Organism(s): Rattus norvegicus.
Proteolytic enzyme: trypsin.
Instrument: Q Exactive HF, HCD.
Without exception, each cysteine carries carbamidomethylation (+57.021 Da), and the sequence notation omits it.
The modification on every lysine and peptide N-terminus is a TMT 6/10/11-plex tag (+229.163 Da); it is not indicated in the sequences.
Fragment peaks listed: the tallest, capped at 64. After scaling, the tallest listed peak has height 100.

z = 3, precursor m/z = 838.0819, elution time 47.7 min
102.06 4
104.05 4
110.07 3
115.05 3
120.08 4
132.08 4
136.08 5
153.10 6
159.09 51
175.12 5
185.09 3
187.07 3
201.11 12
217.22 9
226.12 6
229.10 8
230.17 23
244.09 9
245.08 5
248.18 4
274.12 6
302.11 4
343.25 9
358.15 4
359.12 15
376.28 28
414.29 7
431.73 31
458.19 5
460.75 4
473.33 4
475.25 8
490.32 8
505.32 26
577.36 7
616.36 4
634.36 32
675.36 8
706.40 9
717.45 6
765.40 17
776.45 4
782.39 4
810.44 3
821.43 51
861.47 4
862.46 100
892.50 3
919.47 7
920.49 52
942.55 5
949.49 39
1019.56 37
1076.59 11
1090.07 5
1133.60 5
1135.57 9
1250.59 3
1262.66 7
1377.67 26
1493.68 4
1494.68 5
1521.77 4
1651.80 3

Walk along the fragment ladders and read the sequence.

The 3+ precursor at m/z 838.0819 corresponds to a neutral mass of 2511.224 Da.

The y-ion series, read from the C-terminus, with a start of 19.018 (water plus a proton):
y1 376.28: +357.26 = K(+229.16)
y2 505.32: +129.04 = E
y3 634.36: +129.04 = E
y4 765.40: +131.04 = M
y5 862.46: +97.06 = P
y6 949.49: +87.03 = S
y7 1135.57: +186.08 = W
y8 1250.59: +115.02 = D
y ion 1493.68: +243.09 = maybe D + Q, or E + N, or G + W; order not shown
Mass difference, last y ion to MH+: 1018.55 = an open gap

b fragments, read from the N-terminus, starting with one proton (1.007):
b1 343.25: +342.24 = L/I with the terminal +229.16
b2 414.29: +71.04 = A
b3 577.36: +163.07 = Y
b4 706.40: +129.04 = E
b5 821.43: +115.03 = D
b6 920.49: +99.06 = V
b7 1019.56: +99.07 = V
b8 1076.59: +57.03 = G
b9 1133.60: +57.01 = G
b10 1262.66: +129.06 = E
b11 1377.67: +115.01 = D

Sequence matched: IAYEDVVGGEDWSPMEEK (theoretical mass 2511.225 Da). Caveat: nothing in these steps tells L from I.

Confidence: confident
Peak assignments: 102.06 is imm(E), 104.05 is imm(M), 115.05 is internal GG, 136.08 is imm(Y), 159.09 is imm(W), 185.09 is internal SP, 187.07 is internal GE, 201.11 is internal PM-CO, 229.10 is internal PM, 230.17 is cleaved tag, 244.09 is internal GGE, 245.08 is internal ED, 274.12 is internal WS, 343.25 is b1, 358.15 is internal PME, 359.12 is internal GGED, 376.28 is y1, 414.29 is b2, 431.73 is y5++, 475.25 is y6++, 505.32 is y2, 577.36 is b3, 616.36 is y3-H2O, 634.36 is y3, 706.40 is b4, 765.40 is y4, 821.43 is b5, 862.46 is y5, 892.50 is a6, 920.49 is b6, 949.49 is y6, 1019.56 is b7, 1076.59 is b8, 1133.60 is b9, 1135.57 is y7, 1250.59 is y8, 1262.66 is b10, 1377.67 is b11, 1493.68 is y11, 1494.68 is y11 isotope